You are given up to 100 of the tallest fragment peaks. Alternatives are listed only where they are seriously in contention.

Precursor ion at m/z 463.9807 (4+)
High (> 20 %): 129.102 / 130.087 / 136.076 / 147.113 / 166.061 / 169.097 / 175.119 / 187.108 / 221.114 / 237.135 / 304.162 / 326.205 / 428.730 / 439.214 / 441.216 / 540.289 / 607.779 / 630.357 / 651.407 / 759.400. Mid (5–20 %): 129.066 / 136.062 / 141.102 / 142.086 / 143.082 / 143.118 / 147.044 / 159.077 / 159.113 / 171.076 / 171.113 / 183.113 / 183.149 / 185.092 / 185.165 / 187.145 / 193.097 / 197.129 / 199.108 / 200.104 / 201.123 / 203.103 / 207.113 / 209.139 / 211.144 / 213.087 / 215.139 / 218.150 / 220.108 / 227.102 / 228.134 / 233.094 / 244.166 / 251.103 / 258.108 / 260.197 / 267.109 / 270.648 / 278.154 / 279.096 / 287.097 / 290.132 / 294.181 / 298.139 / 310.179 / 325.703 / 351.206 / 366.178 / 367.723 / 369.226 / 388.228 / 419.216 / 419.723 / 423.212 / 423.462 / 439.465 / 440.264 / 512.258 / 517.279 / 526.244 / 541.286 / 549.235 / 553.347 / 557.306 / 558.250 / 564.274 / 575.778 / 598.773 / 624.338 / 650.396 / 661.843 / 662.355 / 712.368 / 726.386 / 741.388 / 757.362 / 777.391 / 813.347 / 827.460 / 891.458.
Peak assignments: {"y1": 175.119, "b2": 237.135, "y4": 540.289, "y14^4+": 439.214, "y3^2+": 221.114, "y2": 304.162, "b10^2+": 607.779, "y14^4+ M+1": 439.465, "y3-H2O": 423.212, "a2": 209.139, "y4^2+": 270.648, "b10-H2O^2+": 598.773, "y6": 726.386, "y7-H2O^2+": 419.216, "b3": 366.178}
Candidate sequences:
1. VHETM(ox)DRIESVVHER, 0.99
Precursor mass error: +2.1 ppm
Matched intensity: 18%
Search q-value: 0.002
From protein: Large ribosomal subunit protein uL29m (mrpl-47, Q2L6V2)
Position in protein: 120-134
Precursor neutral mass: 1851.894 Da

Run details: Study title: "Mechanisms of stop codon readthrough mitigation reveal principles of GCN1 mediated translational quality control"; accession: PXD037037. Organisms in this study: Caenorhabditis elegans and Homo sapiens. Proteins were cut into peptides with trypsin. Precursors were fragmented using HCD; instrument: Q Exactive HF.